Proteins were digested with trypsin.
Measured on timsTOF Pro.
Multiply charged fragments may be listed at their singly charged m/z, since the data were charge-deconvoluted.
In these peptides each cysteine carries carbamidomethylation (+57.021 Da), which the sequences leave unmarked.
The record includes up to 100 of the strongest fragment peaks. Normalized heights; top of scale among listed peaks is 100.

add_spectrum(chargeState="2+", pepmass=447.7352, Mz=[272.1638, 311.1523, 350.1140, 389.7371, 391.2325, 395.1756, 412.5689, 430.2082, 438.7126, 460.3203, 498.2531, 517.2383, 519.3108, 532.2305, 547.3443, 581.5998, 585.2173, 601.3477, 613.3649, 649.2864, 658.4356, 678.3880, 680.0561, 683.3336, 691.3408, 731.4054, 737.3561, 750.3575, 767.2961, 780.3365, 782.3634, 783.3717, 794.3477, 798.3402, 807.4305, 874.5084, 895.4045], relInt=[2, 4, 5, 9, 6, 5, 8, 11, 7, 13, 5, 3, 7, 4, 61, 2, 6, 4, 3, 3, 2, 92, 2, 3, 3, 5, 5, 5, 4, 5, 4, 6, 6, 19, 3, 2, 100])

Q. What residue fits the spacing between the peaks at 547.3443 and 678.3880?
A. A difference of 131.0437 is observed; it matches methionine (M), residue mass 131.0405.

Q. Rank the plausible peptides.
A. {"SEMSK(hib)VK": "85%", "SEMSKVK(hib)": "5%"}

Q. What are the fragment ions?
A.
- y_3, 460.3203
- y_4, 547.3443
- b_5, 649.2864
- y_5, 678.3880
- y_6, 807.4305

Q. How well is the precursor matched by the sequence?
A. Theoretical m/z = 447.7337, thus error = +3.4 ppm.

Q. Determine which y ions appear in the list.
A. y3, y4, y5 and y6.

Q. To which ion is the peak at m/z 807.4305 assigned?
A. Peak at m/z 807.4305, assigned y_6: the last 6 residues (EMSKVK), charge 1+.